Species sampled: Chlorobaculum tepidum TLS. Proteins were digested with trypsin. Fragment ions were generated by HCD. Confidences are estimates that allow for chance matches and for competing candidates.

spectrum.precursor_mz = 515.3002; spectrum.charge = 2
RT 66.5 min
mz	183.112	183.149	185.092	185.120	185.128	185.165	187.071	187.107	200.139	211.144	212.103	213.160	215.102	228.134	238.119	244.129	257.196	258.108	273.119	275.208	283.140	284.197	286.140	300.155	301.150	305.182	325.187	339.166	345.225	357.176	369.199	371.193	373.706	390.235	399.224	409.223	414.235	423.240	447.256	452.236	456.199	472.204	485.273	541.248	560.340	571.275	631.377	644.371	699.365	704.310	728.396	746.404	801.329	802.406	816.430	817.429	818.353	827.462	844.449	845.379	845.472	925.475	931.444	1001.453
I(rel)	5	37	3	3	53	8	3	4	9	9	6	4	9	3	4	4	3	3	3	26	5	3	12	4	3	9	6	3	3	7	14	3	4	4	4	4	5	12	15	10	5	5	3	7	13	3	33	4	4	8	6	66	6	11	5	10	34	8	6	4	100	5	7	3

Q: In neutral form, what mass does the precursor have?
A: Applying (m/z − 1.00728) × 2 yields 1028.586 Da.

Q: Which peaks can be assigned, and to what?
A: 275.208 (y2), 390.235 (y3), 447.256 (y4), 560.340 (y5), 631.377 (y6), 746.404 (y7), 373.706 (y7(2+)), 845.472 (y8), 423.240 (y8(2+)), 185.128 (b2), 284.197 (b3), 399.224 (b4), 257.196 (y2-H2O), 728.396 (y7-H2O), 827.462 (y8-H2O), 414.235 (y8-H2O(2+)), 185.165 (int(IV-CO)), 187.071 (int(DA)), 187.107 (int(VD-CO)), 213.160 (int(IV)), 215.102 (int(VD)), 244.129 (int(DK)), 286.140 (int(VDA)), 300.155 (int(DAL)), 301.150 (int(GDK)), 357.176 (int(DALG))

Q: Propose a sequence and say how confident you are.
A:
1) AIVDALGDKK (0.99)

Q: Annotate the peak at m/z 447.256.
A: The ion observed at m/z 447.256 is y4. It represents the last 4 residues (GDKK), charge 1+.

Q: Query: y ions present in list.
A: y2, y3, y4, y5, y6, y7 and y8.

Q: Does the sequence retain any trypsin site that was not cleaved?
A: missed=1; after K9.